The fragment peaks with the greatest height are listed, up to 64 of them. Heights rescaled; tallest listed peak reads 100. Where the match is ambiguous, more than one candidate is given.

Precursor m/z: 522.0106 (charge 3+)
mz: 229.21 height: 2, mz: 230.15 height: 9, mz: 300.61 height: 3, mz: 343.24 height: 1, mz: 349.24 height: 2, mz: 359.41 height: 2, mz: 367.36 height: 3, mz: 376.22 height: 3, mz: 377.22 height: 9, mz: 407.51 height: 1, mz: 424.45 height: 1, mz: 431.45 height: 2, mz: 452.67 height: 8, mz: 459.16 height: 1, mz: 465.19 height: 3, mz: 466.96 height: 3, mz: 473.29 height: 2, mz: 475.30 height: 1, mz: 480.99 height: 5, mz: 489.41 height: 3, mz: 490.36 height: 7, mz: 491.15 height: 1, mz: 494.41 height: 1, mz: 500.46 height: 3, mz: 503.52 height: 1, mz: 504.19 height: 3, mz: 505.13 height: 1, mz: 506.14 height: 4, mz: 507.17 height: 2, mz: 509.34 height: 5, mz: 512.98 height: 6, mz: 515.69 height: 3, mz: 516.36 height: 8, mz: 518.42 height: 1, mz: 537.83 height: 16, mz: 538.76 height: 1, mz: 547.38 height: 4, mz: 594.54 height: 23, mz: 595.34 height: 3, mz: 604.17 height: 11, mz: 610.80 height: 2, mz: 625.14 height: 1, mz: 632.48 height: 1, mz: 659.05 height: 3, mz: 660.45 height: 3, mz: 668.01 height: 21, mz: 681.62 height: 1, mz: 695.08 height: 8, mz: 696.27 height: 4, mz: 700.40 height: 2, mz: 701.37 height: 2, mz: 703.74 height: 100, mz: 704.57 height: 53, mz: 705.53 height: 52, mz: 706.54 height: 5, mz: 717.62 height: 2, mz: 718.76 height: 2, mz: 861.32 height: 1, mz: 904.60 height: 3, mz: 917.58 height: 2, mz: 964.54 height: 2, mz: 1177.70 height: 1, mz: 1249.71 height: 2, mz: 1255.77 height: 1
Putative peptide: (tmt)-FLGIGNK(tmt)K(tmt)
Reliability: probable, 85%
Elemental formula: C65[13C]12H129N14[15N]3O16 | Theoretical neutral mass: 1563.0117 Da | Precursor error: -1.1 ppm | Share of listed intensity explained: 21% | Neutral mass: 1563.010 Da | Order not shown by the fragments: G5-N6
Interpreted peaks: 376.22 [y1 +K(tmt)] | 367.36 [y2++ +K(tmt)] | 904.60 [y4 +GN] | 452.67 [y4++] | 509.34 [y5++ +I] | 537.83 [y6++ +G] | 594.54 [y7++ +L] | 377.22 [b1 +(tmt)-F] | 490.36 [b2 +L] | 547.38 [b3 +G] | 660.45 [b4 +I] | 349.24 [a1] | 516.36 [parent-H2O+++]

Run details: Organism of origin: Homo sapiens. The sample: fraction: 18. Digest: trypsin. The spectra come from Orbitrap Fusion Lumos, and fragmentation was by CID. Low-resolution MS/MS; allow 0.5 m/z on fragment masses.